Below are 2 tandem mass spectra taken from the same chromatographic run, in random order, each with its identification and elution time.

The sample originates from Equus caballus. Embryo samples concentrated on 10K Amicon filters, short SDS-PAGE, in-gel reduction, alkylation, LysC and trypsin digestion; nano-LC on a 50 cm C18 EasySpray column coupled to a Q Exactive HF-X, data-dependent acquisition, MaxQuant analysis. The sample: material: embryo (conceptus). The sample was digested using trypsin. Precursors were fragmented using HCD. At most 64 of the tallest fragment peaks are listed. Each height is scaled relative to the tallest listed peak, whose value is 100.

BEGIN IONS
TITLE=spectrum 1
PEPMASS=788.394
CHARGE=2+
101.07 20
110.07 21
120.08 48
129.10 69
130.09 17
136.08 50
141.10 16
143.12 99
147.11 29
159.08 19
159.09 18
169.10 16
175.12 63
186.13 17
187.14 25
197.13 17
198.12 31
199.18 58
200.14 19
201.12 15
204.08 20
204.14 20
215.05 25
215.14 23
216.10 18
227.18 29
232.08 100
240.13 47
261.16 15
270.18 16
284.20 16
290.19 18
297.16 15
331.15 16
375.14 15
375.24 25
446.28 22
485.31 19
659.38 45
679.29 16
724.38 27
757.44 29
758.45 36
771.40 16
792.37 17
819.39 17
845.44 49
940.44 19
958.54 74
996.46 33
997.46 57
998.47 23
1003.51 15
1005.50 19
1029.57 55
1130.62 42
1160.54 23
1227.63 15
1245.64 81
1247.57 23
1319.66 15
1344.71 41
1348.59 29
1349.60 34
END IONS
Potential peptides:
- AC(+57.02)VDTALE(+57.02)NVASLR, 0.90
Matched peaks: 175.12 = y1, 375.24 = y3, 446.28 = y4, 659.38 = y6, 845.44 = y7, 958.54 = y8, 1029.57 = y9, 1130.62 = y10, 1245.64 = y11, 1344.71 = y12, 232.08 = b2, 331.15 = b3, 1227.63 = y11-H2O, 204.08 = a2, 375.14 = C(+57.02)VD internal
Recorded at 36.4 min

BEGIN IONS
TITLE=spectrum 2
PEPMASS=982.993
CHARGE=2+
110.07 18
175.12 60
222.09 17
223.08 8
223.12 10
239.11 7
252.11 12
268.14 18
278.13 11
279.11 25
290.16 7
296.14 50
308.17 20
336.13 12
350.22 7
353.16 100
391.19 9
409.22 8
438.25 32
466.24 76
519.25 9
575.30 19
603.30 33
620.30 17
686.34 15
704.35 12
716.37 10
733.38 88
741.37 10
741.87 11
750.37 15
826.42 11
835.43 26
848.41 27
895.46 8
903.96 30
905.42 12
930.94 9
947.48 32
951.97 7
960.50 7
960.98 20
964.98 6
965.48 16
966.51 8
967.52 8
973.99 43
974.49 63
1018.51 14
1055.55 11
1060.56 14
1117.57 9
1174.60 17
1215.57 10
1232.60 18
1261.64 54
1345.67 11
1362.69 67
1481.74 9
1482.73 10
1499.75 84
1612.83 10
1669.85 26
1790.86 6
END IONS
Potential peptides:
- (+57.02)-THGIHTSNIVDLTQTDR, 0.85
- anything else, 0.15
Matched peaks: 175.12 = y1, 391.19 = y3, 519.25 = y4, 620.30 = y5, 733.38 = y6, 848.41 = y7, 947.48 = y8, 1060.56 = y9, 1174.60 = y10, 1261.64 = y11, 1362.69 = y12, 1499.75 = y13, 750.37 = y13²⁺, 1612.83 = y14, 1669.85 = y15, 835.43 = y15²⁺, 903.96 = y16²⁺, 296.14 = b2, 353.16 = b3, 466.24 = b4, 603.30 = b5, 704.35 = b6, 905.42 = b8, 1018.51 = b9, 1117.57 = b10, 1232.60 = b11, 1790.86 = b16, 1481.74 = y13-H2O, 1482.73 = y13-NH3, 741.37 = y13-H2O²⁺, 826.42 = y15-H2O²⁺, 278.13 = b2-H2O, 686.34 = b6-H2O, 1215.57 = b11-NH3, 268.14 = a2, 438.25 = a4, 575.30 = a5, 973.99 = parent-H2O²⁺, 974.49 = parent-NH3²⁺, 239.11 = HT internal, 308.17 = HGI internal, 409.22 = GIHT internal, 110.07 = Imm-H, 741.87 = y13-H2O²⁺ iso1
Recorded at 29.6 min